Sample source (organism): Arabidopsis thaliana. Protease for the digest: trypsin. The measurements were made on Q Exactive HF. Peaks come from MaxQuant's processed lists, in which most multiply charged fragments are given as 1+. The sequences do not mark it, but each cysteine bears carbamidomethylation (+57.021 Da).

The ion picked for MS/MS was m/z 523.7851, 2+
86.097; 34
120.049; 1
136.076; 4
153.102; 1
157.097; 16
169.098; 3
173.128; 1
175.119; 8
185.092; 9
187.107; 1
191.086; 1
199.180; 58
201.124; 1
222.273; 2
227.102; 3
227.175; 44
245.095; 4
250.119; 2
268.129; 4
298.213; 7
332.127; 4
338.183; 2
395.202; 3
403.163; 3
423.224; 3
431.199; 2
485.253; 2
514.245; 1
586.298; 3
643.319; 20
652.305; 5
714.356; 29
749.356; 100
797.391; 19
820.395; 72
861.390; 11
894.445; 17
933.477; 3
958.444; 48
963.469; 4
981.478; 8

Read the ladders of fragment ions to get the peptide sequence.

The precursor appears at m/z 523.7851 with charge 2+; its neutral mass is 1045.556 Da.

The y ladder begins at 19.018 (water plus a proton) and is read from the C-terminus:
y1 175.119: +156.101 = R
y2 338.183: +163.064 = Y
y3 395.202: +57.019 = G
y5 652.305: +257.103 = a gap, perhaps A + W, or C(+57.02) + P, or E + Q
y6 749.356: +97.051 = P
y7 820.395: +71.039 = A
y8 933.477: +113.082 = L/I
What remains between the final y ion and the whole peptide (MH+)? 113.09 = L/I

Here is the b series, read from the N-terminus and starting from a proton (1.007):
b2 227.175: +226.168 = maybe L/I + L/I
b3 298.213: +71.038 = A

Putting the steps together: LLAP[gap 257.103]GYR. This is not a full sequence. L is written for L/I.

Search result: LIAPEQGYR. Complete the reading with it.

EQ accounts for the 257.103 gap (calc. 257.101).
Its calculated mass is 1045.556 Da, and the precursor gives 1045.556.

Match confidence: secure, 99%
Matched peaks: 86.10 (L/I immonium); 136.08 (Y immonium); 169.10 (int(AP)); 175.12 (y1+); 199.18 (a2+); 227.10 (int(PE)); 227.18 (b2+); 298.21 (b3+); 338.18 (y2+); 395.20 (y3+); 652.31 (y5+); 749.36 (y6+); 820.40 (y7+); 933.48 (y8+)